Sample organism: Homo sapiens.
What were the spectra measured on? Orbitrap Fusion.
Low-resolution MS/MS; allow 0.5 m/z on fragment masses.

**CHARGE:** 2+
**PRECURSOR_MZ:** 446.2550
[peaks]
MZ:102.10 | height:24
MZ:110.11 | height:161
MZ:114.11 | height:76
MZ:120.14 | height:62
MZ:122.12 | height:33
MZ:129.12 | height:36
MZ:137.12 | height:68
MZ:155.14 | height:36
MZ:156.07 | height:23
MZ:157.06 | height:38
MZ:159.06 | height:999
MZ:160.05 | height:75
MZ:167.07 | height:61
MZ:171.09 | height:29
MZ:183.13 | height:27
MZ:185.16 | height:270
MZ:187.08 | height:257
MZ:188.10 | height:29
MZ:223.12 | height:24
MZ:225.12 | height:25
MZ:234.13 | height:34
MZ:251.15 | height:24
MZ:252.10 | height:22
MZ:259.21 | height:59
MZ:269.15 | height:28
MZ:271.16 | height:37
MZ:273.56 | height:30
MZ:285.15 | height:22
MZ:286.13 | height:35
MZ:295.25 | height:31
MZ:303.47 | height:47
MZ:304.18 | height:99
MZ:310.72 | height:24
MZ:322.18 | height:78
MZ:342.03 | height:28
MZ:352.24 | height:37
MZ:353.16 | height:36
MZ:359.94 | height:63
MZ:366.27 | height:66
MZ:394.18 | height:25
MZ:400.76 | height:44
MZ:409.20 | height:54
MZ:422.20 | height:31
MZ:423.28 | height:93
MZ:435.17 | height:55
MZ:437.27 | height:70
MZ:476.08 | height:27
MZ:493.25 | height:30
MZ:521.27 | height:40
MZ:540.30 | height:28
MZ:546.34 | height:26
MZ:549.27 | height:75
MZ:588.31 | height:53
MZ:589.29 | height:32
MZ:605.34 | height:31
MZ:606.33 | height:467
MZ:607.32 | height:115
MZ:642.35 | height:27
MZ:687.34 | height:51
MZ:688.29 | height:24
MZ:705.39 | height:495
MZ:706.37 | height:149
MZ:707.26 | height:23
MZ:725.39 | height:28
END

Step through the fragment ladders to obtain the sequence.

The precursor ion at m/z 446.2550 carries charge 2+, so its neutral mass is 890.495 Da.

The y series is read from the C-terminus and starts from water plus a proton (19.018):
y? 185.16: +166.14 = a gap, left open
y? 322.18: +137.02 = H
y? 435.17: +112.99 = L/I
y? 549.27: +114.10 = N
y? 606.33: +57.06 = G
y? 705.39: +99.06 = V
Last y -> MH+ (whole peptide): 186.11 = possibly W, or A + D, or E + G, or S + V

b series, reading in from the N-terminus, initial value a proton (1.007):
b? 187.08: +186.07 = possibly W, or A + D, or E + G, or S + V
b? 286.13: +99.05 = V

Reading, N- to C-terminus: (186.07 Da)VGNLH(166.14 Da) (unresolved stretches are given as masses). Each L may be isoleucine.

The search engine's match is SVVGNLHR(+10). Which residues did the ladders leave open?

The gap of 186.07 is SV, calculated 186.100.
The gap of 166.14 is R(+10), calculated 166.109.
The peptide's calculated mass is 890.496 Da.

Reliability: secure, 99%
Ion assignments: a_2 (159.06), y_6 (705.39), y_5 (606.33), y_1 (185.16), b_2 (187.08), Imm-H (110.11), y_6 M+1 (706.37), y_5 M+1 (607.32), y_2-H2O (304.18), y_2 (322.18), y_4 (549.27), y_1-H2O (167.07), y_3 (435.17), b_3 (286.13)